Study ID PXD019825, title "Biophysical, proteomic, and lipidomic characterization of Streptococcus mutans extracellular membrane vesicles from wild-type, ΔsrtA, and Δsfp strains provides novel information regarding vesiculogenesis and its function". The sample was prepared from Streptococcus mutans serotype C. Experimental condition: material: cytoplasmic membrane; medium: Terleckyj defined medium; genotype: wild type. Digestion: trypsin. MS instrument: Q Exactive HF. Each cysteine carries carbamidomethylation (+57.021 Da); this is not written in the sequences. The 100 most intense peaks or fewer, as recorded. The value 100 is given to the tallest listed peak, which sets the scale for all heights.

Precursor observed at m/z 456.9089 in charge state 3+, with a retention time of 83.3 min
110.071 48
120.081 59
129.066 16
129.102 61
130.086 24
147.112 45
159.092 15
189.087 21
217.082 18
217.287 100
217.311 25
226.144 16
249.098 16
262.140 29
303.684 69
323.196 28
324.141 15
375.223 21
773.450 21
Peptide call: TDLEHWLVLDK
Assignment confidence: almost certain, 99%
Mods: none | Chemical formula: C63H97N15O19 | Precursor error: -2.7 ppm | Bonds covered: 5 of 10 | Protein: Proline--tRNA ligase (proS, Q8DSJ9) | Organism: Streptococcus mutans | Order not shown by the fragments: T1-D2, L3-H5, W6-V8
Marked peaks:
mz,ion
147.112,y1
262.140,y2
375.223,y3
773.450,y6
217.082,b2
129.102,y1-H2O
130.086,y1-NH3
189.087,a2
110.071,imm H
159.092,imm W